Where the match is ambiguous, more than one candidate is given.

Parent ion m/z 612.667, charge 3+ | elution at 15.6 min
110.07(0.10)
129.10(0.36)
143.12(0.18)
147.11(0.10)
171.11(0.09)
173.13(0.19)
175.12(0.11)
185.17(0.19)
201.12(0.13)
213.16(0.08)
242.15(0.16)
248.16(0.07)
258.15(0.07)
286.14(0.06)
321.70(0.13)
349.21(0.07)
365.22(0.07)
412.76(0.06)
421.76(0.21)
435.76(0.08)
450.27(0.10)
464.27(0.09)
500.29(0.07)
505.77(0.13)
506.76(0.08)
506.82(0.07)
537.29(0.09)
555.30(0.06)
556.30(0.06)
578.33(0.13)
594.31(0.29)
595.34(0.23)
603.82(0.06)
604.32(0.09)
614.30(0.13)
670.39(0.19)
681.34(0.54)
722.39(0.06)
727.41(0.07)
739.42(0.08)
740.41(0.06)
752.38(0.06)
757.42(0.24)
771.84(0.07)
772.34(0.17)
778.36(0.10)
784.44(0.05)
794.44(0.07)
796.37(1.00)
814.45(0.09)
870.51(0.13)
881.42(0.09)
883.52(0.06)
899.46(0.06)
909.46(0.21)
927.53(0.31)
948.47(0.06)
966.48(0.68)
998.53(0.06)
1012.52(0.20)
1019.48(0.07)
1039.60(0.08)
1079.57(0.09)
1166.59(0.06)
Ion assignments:
147.11	y_1 +K
248.16	y_2 +T
349.21	y_3 +T
537.29	y_5 +ST
594.31	y_6 +G
681.34	y_7 +S
796.37	y_8 +D
909.46	y_9 +L
966.48	y_10 +G
1079.57	y_11 +L
1166.59	y_12 +S
129.10	b_2^2 +KK
500.29	b_4 +QD
670.39	b_6 +GI
757.42	b_7 +S
870.51	b_8 +L
435.76	b_8^2
927.53	b_9 +G
464.27	b_9^2
578.33	b_11^2 +LD
778.36	y_8-H2O
948.47	y_10-H2O
739.42	b_7-H2O
143.12	int(GI-CO)
171.11	int(GI)
173.13	int(IS-CO)
201.12	int(IS)
258.15	int(GIS)
286.14	int(DGI)
Leading candidate: KKQDGISLGLDSGSTTTK, 99%
PTMs: none
Chemical formula: C76H134N22O30
Explained intensity: 62%
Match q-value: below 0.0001
Species: Methanococcus maripaludis
Measured neutral mass: 1834.979 Da

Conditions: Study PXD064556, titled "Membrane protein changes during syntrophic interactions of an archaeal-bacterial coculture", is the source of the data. Organisms in this study: Nitratidesulfovibrio vulgaris str. Hildenborough and Methanococcus maripaludis S2. The protein sample was treated with trypsin for digestion. Fragmentation by HCD; spectra measured on Orbitrap Exploris 480.